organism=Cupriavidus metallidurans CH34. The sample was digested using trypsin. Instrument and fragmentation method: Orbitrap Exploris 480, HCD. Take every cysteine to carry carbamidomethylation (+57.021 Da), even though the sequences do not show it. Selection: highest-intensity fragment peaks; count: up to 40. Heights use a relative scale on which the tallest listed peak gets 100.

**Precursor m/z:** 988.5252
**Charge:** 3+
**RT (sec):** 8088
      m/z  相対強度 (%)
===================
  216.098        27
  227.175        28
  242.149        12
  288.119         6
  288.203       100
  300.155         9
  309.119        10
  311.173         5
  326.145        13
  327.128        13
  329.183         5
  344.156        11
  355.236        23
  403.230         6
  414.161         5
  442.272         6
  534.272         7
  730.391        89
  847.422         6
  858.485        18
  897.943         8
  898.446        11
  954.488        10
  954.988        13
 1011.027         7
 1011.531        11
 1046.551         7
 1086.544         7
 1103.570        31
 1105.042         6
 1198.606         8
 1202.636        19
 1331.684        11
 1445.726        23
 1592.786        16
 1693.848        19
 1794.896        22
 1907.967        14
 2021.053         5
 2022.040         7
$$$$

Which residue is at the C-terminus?
The residue is arginine (R).

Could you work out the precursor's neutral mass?
M = (m/z − 1.00728) × 3 = 2962.554 Da.

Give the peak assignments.
288.203 [y2] | 403.230 [y3] | 534.272 [y4] | 730.391 [y6] | 858.485 [y7] | 1103.570 [y9] | 1202.636 [y10] | 1331.684 [y11] | 1445.726 [y12] | 1592.786 [y13] | 1693.848 [y14] | 847.422 [y14++] | 1794.896 [y15] | 897.943 [y15++] | 1907.967 [y16] | 954.488 [y16++] | 2021.053 [y17] | 1011.027 [y17++] | 1046.551 [y18++] | 227.175 [b2] | 355.236 [b3] | 442.272 [b4] | 1086.544 [y9-NH3] | 216.098 [internal-QS] | 242.149 [internal-IQ] | 311.173 [internal-IQS-H2O] | 326.145 [internal-QSQ-H2O] | 329.183 [internal-IQS] | 344.156 [internal-QSQ] | 898.446 [y15++ 13C] | 954.988 [y16++ 13C] | 1011.531 [y17++ 13C] | 2022.040 [y17 13C]

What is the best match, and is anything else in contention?
1. LIQSQSTNAILTTFNEVNMKPVMDLR (probable, 90%)

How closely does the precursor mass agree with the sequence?
m/z (calc) = 988.5158; error = +9.5 ppm.